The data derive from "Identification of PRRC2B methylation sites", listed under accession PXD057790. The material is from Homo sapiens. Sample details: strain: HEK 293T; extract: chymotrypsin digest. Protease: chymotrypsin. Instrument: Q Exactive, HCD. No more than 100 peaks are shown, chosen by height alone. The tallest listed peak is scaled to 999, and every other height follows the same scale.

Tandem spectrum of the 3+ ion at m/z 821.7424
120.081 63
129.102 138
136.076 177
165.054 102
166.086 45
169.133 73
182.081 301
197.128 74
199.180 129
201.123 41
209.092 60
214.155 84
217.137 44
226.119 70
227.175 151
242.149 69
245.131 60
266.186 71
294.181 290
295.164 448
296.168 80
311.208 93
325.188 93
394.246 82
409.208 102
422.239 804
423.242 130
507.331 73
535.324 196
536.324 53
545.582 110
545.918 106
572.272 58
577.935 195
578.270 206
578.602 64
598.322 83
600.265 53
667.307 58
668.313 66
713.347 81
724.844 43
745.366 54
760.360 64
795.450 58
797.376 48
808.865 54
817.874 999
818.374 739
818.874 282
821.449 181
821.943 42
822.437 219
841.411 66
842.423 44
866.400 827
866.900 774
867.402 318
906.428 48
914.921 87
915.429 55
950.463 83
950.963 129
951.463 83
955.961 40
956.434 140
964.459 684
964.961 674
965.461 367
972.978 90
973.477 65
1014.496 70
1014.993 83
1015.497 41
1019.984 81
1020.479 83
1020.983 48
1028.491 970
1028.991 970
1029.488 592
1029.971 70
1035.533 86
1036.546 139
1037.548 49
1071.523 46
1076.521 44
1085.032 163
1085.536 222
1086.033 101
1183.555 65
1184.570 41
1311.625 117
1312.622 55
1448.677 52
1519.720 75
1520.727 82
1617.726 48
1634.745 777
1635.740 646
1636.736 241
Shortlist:
1) MLMSHLQDNIQHADPPVQILY (confidence 0.99)
Mods: none
Elemental formula: C109H171N29O32S2
Calculated mass: 2462.2086 Da
Explained intensity: 82%
Cleavages seen: 16 of 20
Precursor neutral mass: 2462.205 Da
Ions assigned: 182.081 y1, 295.164 y2, 245.131 b2, 600.265 b5, 713.347 b6, 841.411 b7, 956.434 b8, 1183.555 b10, 1311.625 b11, 1448.677 b12, 724.844 b12(2+), 1519.720 b13, 760.360 b13(2+), 1634.745 b14, 817.874 b14(2+), 866.400 b15(2+), 914.921 b16(2+), 964.459 b17(2+), 1028.491 b18(2+), 1085.032 b19(2+), 1035.533 y18-H2O(2+), 1617.726 b14-NH3, 808.865 b14-H2O(2+), 906.428 b16-NH3(2+), 955.961 b17-NH3(2+), 1019.984 b18-NH3(2+), 1076.521 b19-NH3(2+), 217.137 a2, 572.272 a5, 169.133 internal-PV-CO, 197.128 internal-PV, 199.180 internal-IL-CO, 214.155 internal-LQ-CO, 227.175 internal-IL, 242.149 internal-LQ, 294.181 internal-PPV, 325.188 internal-PVQ, 409.208 internal-DPPV, 422.239 internal-PPVQ, 535.324 internal-PPVQI, 136.076 imm. Y, 296.168 y2 13C, 423.242 internal-PPVQ 13C, 536.324 internal-PPVQI 13C, 818.374 b14(2+) 13C, 818.874 b14(2+) 13C2, 866.900 b15(2+) 13C, 867.402 b15(2+) 13C2, 915.429 b16(2+) 13C, 964.961 b17(2+) 13C, 965.461 b17(2+) 13C2, 1020.479 b18-NH3(2+) 13C, 1020.983 b18-NH3(2+) 13C2, 1028.991 b18(2+) 13C, 1029.488 b18(2+) 13C2, 1085.536 b19(2+) 13C, 1086.033 b19(2+) 13C2, 1312.622 b11 13C, 1520.727 b13 13C, 1635.740 b14 13C, 1636.736 b14 13C2